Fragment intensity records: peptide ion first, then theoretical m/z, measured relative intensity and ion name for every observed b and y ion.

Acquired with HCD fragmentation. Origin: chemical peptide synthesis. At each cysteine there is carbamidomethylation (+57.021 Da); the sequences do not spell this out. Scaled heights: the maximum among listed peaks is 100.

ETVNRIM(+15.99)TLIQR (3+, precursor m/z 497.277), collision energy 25
```
175.119 <7> [y1]
208.634 <2> [y3²⁺]
231.098 <6> [b2]
265.176 <2> [y4²⁺]
303.178 <12> [y2]
315.700 <1> [y5²⁺]
389.218 <4> [y6²⁺]
416.262 <47> [y3]
445.760 <4> [y7²⁺]
523.811 <26> [y8²⁺]
529.346 <16> [y4]
537.784 <13> [b9²⁺]
580.832 <100> [y9²⁺]
600.310 <1> [b5]
630.366 <48> [y10²⁺]
680.890 <10> [y11²⁺]
777.429 <13> [y6]
860.429 <1> [b7]
890.513 <4> [y7]
```

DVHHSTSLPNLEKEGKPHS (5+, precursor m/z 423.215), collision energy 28
```
106.050 <30> [y1]
170.584 <3> [y3²⁺]
215.103 <7> [b2]
243.109 <18> [y2]
245.114 <7> [b4²⁺]
263.143 <28> [y5²⁺]
288.630 <6> [b5²⁺]
339.154 <16> [b6²⁺]
340.162 <71> [y3]
342.186 <16> [y9³⁺]
352.162 <16> [b3]
382.670 <50> [b7²⁺]
391.711 <48> [y7²⁺]
401.204 <3> [b11³⁺]
412.551 <63> [y11³⁺]
439.212 <53> [b8²⁺]
450.245 <9> [y12³⁺]
456.233 <50> [y8²⁺]
468.257 <9> [y4]
487.738 <12> [b9²⁺]
489.220 <16> [b4]
512.775 <65> [y9²⁺]
525.278 <30> [y5]
544.760 <13> [b10²⁺]
569.796 <42> [y10²⁺]
576.253 <4> [b5]
618.323 <100> [y11²⁺]
654.321 <27> [y6]
674.865 <6> [y12²⁺]
677.300 <7> [b6]
718.381 <6> [y13²⁺]
764.332 <36> [b7]
782.416 <13> [y7]
877.416 <24> [b8]
911.458 <6> [y8]
```

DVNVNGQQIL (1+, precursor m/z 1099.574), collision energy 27
```
132.102 <5> [y1]
215.103 <15> [b2]
245.186 <8> [y2]
329.146 <100> [b3]
373.245 <10> [y3]
428.214 <80> [b4]
542.257 <38> [b5]
599.278 <29> [b6]
672.367 <20> [y6]
727.337 <58> [b7]
855.396 <83> [b8]
885.479 <10> [y8]
968.480 <47> [b9]
```

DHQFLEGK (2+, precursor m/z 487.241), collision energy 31
```
147.113 <17> [y1]
204.134 <69> [y2]
253.093 <100> [b2]
333.177 <19> [y3]
381.152 <37> [b3]
414.188 <1> [b7²⁺]
429.727 <30> [y7²⁺]
446.261 <13> [y4]
528.220 <25> [b4]
593.329 <25> [y5]
641.304 <13> [b5]
721.388 <26> [y6]
770.347 <8> [b6]
827.368 <2> [b7]
858.447 <1> [y7]
```

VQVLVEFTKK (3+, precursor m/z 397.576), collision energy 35
```
147.113 <31> [y1]
228.134 <100> [b2]
262.166 <8> [y4²⁺]
275.208 <42> [y2]
327.203 <67> [b3]
376.255 <40> [y3]
432.763 <13> [y7²⁺]
440.287 <22> [b4]
482.297 <5> [y8²⁺]
523.324 <62> [y4]
539.355 <2> [b5]
652.366 <83> [y5]
751.435 <78> [y6]
864.519 <44> [y7]
963.587 <3> [y8]
```

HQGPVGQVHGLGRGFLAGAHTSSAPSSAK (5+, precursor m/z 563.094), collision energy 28
```
147.113 <45> [y1]
218.150 <18> [y2]
245.137 <8> [y5²⁺]
266.125 <76> [b2]
305.182 <10> [y3]
323.146 <18> [b3]
392.214 <10> [y4]
470.741 <16> [b9²⁺]
477.912 <5> [y15³⁺]
486.741 <18> [y10²⁺]
489.267 <100> [y5]
499.252 <18> [b10²⁺]
519.267 <39> [b5]
522.259 <6> [y11²⁺]
547.630 <7> [b16³⁺]
550.770 <8> [y12²⁺]
555.794 <8> [b11²⁺]
560.304 <67> [y6]
571.310 <14> [b17³⁺]
576.289 <20> [b6]
586.289 <14> [y13²⁺]
590.317 <54> [b18³⁺]
605.655 <6> [y19³⁺]
613.996 <81> [b19³⁺]
624.662 <46> [y20³⁺]
642.831 <6> [y14²⁺]
647.336 <61> [y7]
659.682 <17> [b20³⁺]
670.349 <94> [y21³⁺]
693.365 <9> [b21³⁺]
703.371 <34> [y22³⁺]
704.347 <56> [b7]
716.365 <16> [y15²⁺]
734.368 <97> [y8]
744.876 <9> [y16²⁺]
746.058 <16> [y23³⁺]
751.386 <5> [b23³⁺]
765.065 <47> [y24³⁺]
775.065 <10> [b24³⁺]
798.088 <10> [y25³⁺]
803.416 <30> [b8]
830.438 <9> [y26³⁺]
835.416 <58> [y9]
836.427 <23> [b26³⁺]
851.437 <7> [y18²⁺]
884.971 <16> [b18²⁺]
920.490 <23> [b19²⁺]
936.490 <7> [y20²⁺]
```

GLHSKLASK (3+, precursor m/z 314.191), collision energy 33
```
147.113 <100> [y1]
171.113 <14> [b2]
198.106 <2> [b4²⁺]
234.145 <90> [y2]
305.182 <63> [y3]
308.172 <35> [b3]
385.730 <9> [y7²⁺]
395.204 <12> [b4]
418.266 <33> [y4]
523.299 <3> [b5]
546.361 <3> [y5]
633.393 <13> [y6]
636.383 <2> [b6]
```

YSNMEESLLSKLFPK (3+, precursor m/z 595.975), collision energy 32
```
147.113 <13> [y1]
244.166 <100> [y2]
251.103 <37> [b2]
360.226 <4> [y6²⁺]
365.146 <15> [b3]
391.234 <29> [y3]
416.768 <7> [y7²⁺]
473.310 <4> [y8²⁺]
496.186 <1> [b4]
504.318 <14> [y4]
516.826 <13> [y9²⁺]
581.348 <20> [y10²⁺]
632.413 <11> [y5]
645.869 <33> [y11²⁺]
711.389 <42> [y12²⁺]
719.445 <53> [y6]
754.271 <1> [b6]
768.411 <48> [y13²⁺]
811.927 <70> [y14²⁺]
832.529 <43> [y7]
841.303 <1> [b7]
945.613 <14> [y8]
1032.645 <28> [y9]
1161.688 <26> [y10]
1290.730 <15> [y11]
1421.771 <3> [y12]
```

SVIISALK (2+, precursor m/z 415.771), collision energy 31
```
147.113 <12> [y1]
187.108 <34> [b2]
260.197 <10> [y2]
300.192 <5> [b3]
322.721 <3> [y6²⁺]
331.234 <8> [y3]
418.266 <40> [y4]
531.350 <41> [y5]
644.434 <100> [y6]
684.429 <2> [b7]
743.503 <2> [y7]
```

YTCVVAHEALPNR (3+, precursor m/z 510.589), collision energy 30
```
175.119 <9> [y1]
193.611 <3> [y3²⁺]
265.118 <23> [b2]
289.162 <1> [y2]
386.215 <43> [y3]
416.195 <1> [b7²⁺]
418.722 <31> [y7²⁺]
425.149 <3> [b3]
454.241 <24> [y8²⁺]
480.716 <2> [b8²⁺]
499.299 <14> [y4]
503.775 <34> [y9²⁺]
516.234 <1> [b9²⁺]
553.309 <36> [y10²⁺]
570.336 <31> [y5]
633.325 <100> [y11²⁺]
683.848 <67> [y12²⁺]
699.378 <34> [y6]
836.437 <27> [y7]
907.474 <26> [y8]
1006.543 <16> [y9]
1031.462 <1> [b9]
1105.611 <3> [y10]
```

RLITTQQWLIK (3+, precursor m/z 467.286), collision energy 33
```
147.113 <100> [y1]
260.197 <40> [y2]
270.192 <34> [b2]
357.219 <9> [b6²⁺]
373.281 <19> [y3]
383.277 <42> [b3]
458.766 <17> [y7²⁺]
484.324 <26> [b4]
559.360 <24> [y4]
585.372 <12> [b5]
687.419 <14> [y5]
713.430 <13> [b6]
815.477 <10> [y6]
841.489 <16> [b7]
1027.568 <7> [b8]
```